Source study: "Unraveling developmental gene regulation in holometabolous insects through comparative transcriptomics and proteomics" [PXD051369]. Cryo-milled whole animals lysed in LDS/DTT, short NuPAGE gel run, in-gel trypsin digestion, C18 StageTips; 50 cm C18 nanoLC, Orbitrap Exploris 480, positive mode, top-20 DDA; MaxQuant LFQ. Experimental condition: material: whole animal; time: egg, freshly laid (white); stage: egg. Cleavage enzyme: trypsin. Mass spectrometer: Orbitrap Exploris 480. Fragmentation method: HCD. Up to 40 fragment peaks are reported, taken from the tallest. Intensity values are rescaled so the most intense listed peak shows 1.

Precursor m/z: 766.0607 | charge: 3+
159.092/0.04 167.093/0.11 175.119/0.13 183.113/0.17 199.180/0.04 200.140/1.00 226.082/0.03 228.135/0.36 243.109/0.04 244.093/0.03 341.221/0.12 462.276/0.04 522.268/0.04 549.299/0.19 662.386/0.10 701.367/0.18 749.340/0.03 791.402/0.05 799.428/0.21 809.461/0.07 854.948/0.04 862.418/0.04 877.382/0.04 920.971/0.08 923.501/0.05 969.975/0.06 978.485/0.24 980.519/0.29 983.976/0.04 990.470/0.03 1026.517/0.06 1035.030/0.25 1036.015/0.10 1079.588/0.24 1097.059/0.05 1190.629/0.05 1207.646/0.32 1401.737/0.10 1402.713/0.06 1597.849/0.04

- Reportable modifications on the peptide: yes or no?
  Yes; carbamidomethylation on H9.

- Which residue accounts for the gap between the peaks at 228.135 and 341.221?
  The residue mass of leucine or isoleucine (L/I) is 113.084, which matches the gap of 113.086.

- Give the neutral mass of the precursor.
  It comes to 2295.160 Da, via (m/z − 1.00728) × 3.

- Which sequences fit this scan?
  NLLDNEPVH(+57.02)QVGNFISSSLR 90%

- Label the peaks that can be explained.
  175.119 -> y1 | 549.299 -> y5 | 662.386 -> y6 | 809.461 -> y7 | 923.501 -> y8 | 980.519 -> y9 | 1079.588 -> y10 | 1207.646 -> y11 | 1401.737 -> y12 | 701.367 -> y12++ | 1597.849 -> y14 | 799.428 -> y14++ | 920.971 -> y16++ | 978.485 -> y17++ | 1035.030 -> y18++ | 228.135 -> b2 | 341.221 -> b3 | 1190.629 -> y11-NH3 | 854.948 -> y15-H2O++ | 969.975 -> y17-NH3++ | 1026.517 -> y18-NH3++ | 200.140 -> a2 | 226.082 -> NE-H2O internal | 244.093 -> NE internal

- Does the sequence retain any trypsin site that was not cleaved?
  The peptide contains none.

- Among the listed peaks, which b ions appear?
  b2 and b3.